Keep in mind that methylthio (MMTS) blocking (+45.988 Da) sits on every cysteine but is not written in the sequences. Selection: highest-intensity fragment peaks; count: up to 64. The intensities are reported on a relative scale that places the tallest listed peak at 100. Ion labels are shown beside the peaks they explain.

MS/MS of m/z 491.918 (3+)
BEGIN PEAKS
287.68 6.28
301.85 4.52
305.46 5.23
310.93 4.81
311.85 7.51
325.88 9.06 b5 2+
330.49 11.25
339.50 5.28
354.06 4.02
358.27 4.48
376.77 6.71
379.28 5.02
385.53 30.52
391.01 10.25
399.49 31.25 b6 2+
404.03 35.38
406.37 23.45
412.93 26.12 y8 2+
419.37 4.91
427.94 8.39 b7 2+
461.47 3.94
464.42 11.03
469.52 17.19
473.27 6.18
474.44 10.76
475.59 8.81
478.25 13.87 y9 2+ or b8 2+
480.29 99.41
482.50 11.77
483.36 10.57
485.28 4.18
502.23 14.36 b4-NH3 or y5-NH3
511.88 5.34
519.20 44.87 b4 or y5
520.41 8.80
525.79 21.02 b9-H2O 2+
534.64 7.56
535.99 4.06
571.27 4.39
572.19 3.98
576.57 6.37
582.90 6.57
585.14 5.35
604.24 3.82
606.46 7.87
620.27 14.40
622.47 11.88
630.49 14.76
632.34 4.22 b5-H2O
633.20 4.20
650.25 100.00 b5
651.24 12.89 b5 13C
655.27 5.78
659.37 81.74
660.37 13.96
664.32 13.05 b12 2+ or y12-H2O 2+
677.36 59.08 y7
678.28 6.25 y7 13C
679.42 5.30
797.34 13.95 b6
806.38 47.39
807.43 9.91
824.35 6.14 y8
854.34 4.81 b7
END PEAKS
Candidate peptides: {"KEFNMFGTITSAK": "99%"}
Modifications: none
Elemental formula: C66H104N16O20S
Theoretical neutral mass: 1472.7334 Da
Cleavages seen: 3 of 12
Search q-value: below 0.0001
Organism: Bemisia tabaci
Precursor neutral mass: 1472.732 Da
Order taken from the database: K1-M5, T8-K13

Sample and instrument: The sample comes from Bemisia tabaci. Conditions of this sample: material: whole adult insects; medium: cotton seedlings. Cleavage enzyme: trypsin. The instrument in this experiment was LTQ Orbitrap Velos. Fragments were measured at unit resolution, so match them within 0.5 m/z.